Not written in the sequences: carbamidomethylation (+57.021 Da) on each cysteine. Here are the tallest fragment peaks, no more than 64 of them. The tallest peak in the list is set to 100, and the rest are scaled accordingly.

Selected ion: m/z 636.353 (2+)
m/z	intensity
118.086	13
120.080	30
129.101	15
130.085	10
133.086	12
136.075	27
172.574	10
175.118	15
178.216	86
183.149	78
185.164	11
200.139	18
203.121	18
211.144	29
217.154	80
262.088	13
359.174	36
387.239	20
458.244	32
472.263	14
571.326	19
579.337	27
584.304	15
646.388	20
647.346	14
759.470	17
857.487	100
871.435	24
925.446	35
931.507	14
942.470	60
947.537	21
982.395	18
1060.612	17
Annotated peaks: 118.086 (y1) | 203.121 (a2) | 217.154 (y2) | 359.174 (b3) | 458.244 (b4) | 571.326 (b5) | 871.435 (b8) | 925.446 (b9-17) | 942.470 (b9)
Matches:
#1 VMQVLNADAIVV (confidence 0.99)
Mods: none
Cleavages seen: 7 of 11
From protein: Staphylococcal nuclease domain-containing protein 1 (SND1, Q7KZF4)
Protein positions: 347-358
Measured neutral mass: 1270.691 Da
Peptide ends: one end was not made by the enzyme
Residues the ladder does not order: V1-Q3, N6-D8

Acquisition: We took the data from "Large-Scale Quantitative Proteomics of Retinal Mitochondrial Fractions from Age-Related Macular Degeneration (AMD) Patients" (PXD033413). The material is from Homo sapiens. Conditions of this sample: material: retinal pigment epithelium, organelle-enriched fraction; clinical group: early AMD (Minnesota Grading System stage 2). Proteolysis was carried out with trypsin. The peptides were measured on Orbitrap Fusion Lumos.